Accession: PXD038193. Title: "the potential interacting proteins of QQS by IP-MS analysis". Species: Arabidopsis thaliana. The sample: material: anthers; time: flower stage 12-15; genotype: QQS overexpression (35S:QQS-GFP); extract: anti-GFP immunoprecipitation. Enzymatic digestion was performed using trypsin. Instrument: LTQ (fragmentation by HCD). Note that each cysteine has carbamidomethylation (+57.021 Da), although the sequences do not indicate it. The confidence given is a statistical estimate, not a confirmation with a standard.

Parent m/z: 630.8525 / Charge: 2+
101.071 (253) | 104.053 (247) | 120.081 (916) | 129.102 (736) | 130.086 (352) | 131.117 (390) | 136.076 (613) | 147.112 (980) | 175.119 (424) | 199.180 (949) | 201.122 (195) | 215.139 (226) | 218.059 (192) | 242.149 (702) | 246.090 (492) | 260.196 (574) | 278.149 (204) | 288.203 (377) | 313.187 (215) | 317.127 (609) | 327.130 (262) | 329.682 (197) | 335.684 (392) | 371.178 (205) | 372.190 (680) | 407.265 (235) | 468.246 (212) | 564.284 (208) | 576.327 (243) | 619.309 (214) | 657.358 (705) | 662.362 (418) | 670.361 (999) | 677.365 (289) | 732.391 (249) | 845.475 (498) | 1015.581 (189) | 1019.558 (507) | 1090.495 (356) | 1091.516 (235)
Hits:
1) IQAATVLGSLCK	strong, 90%
Mods: only the fixed ones
Chemical formula: C54H97N15O17S
Theoretical neutral mass: 1259.6908 Da
Bond coverage: 5 of 11
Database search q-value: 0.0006
Precursor neutral mass: 1259.690 Da
Order not shown by the fragments: I1-Q2, A4-V6, G8-C11
Peak annotations: imm Q = 101.071; y1-H2O+ = 129.102; y1-NH3+ = 130.086; y1+ = 147.112; b2+ = 242.149; b3+ = 313.187; internal QAAT = 372.190; b5-NH3+ = 468.246; y5+ = 564.284; y6+ = 677.365; y10+ = 1019.558